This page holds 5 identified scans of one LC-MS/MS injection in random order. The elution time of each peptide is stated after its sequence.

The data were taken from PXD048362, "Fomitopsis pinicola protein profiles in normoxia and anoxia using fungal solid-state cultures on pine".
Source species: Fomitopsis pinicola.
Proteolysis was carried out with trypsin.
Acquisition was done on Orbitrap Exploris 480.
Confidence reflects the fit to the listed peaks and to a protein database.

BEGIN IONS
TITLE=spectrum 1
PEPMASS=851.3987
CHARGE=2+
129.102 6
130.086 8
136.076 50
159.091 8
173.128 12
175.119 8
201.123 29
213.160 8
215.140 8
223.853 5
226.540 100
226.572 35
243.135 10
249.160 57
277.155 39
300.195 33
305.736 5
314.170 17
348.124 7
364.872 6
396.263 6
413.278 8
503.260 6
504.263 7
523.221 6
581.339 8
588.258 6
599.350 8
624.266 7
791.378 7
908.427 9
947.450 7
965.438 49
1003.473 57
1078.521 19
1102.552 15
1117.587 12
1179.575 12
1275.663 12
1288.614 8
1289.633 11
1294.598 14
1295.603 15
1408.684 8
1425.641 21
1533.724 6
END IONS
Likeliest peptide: YLMDTLGSSTEDLEK (99%)
Fragment matches: 129.102 (y1-H2O) | 130.086 (y1-NH3) | 136.076 (immonium Y) | 249.160 (a2) | 277.155 (b2) | 348.124 (internal MDT) | 504.263 (y4) | 523.221 (b4) | 624.266 (b5) | 908.427 (y8) | 965.438 (y9) | 1078.521 (y10) | 1179.575 (y11) | 1294.598 (y12) | 1295.603 (y12 iso1) | 1425.641 (y13)
Likely co-fragmented peptide: TVVIWVPDSGNGTVEK/2 at m/z 850.95, with 201.123 (b2) | 413.278 (b4) | 599.350 (b5) | 1003.473 (y10) | 1288.614 (y12)
RT: 67.0 min

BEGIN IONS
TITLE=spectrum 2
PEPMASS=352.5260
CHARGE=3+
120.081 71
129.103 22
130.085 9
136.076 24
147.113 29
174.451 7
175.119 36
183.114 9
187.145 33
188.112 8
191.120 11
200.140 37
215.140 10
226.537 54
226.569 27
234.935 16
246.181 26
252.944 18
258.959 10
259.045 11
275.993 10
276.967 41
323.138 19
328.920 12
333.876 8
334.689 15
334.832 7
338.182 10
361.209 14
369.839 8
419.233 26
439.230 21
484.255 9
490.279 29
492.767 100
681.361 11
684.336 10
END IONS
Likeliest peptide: AFRLETYR (99%)
Fragment matches: 120.081 (immonium F) | 136.076 (immonium Y) | 175.119 (y1) | 188.112 (b3++) | 191.120 (a2) | 338.182 (y2) | 419.233 (y6++) | 439.230 (y3) | 484.255 (y7-NH3++) | 492.767 (y7++) | 681.361 (y5)
RT: 30.0 min

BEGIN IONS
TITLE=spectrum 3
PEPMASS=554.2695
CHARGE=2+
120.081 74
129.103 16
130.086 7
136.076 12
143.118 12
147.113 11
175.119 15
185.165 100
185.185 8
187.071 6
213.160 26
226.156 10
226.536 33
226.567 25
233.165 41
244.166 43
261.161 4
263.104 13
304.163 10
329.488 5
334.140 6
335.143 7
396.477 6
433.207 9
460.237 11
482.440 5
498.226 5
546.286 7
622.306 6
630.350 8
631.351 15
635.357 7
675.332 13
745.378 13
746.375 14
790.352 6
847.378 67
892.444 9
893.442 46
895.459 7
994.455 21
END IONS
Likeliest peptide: LFGDELEER (99%)
Fragment matches: 120.081 (immonium F) | 175.119 (y1) | 233.165 (a2) | 261.161 (b2) | 304.163 (y2) | 433.207 (b4) | 546.286 (y4) | 675.332 (b6) | 790.352 (y6) | 847.378 (y7) | 994.455 (y8)
RT: 51.6 min

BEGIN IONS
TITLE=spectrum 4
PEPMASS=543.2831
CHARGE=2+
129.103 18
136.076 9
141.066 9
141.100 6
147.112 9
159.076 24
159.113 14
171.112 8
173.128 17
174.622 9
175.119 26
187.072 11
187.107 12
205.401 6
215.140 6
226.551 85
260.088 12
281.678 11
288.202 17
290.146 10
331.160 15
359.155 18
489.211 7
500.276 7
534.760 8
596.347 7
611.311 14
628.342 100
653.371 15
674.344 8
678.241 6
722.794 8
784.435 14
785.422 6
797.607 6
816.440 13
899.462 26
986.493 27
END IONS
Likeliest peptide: VSDGVPNEIR (99%)
Fragment matches: 159.113 (a2) | 175.119 (y1) | 187.107 (b2) | 260.088 (internal SDG) | 288.202 (y2) | 331.160 (a4) | 359.155 (b4) | 534.760 (precursor-NH3++) | 611.311 (y5-NH3) | 628.342 (y5) | 784.435 (y7) | 899.462 (y8) | 986.493 (y9)
RT: 27.3 min

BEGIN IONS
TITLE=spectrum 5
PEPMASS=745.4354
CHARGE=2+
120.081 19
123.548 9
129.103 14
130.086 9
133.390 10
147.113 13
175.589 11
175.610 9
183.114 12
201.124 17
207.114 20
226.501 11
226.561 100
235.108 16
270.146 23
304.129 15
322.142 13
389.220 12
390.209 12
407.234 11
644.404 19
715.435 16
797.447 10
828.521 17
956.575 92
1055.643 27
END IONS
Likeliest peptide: LSSFVGALALGDLVK (99%)
Fragment matches: 120.081 (immonium F) | 129.103 (y1-H2O) | 130.086 (y1-NH3) | 147.113 (y1) | 183.114 (b2-H2O) | 201.124 (b2) | 207.114 (internal SF-CO) | 235.108 (internal SF) | 270.146 (b3-H2O) | 304.129 (internal SSF-H2O) | 322.142 (internal SSF) | 644.404 (y6) | 715.435 (y7) | 828.521 (y8) | 956.575 (y10) | 1055.643 (y11)
RT: 95.4 min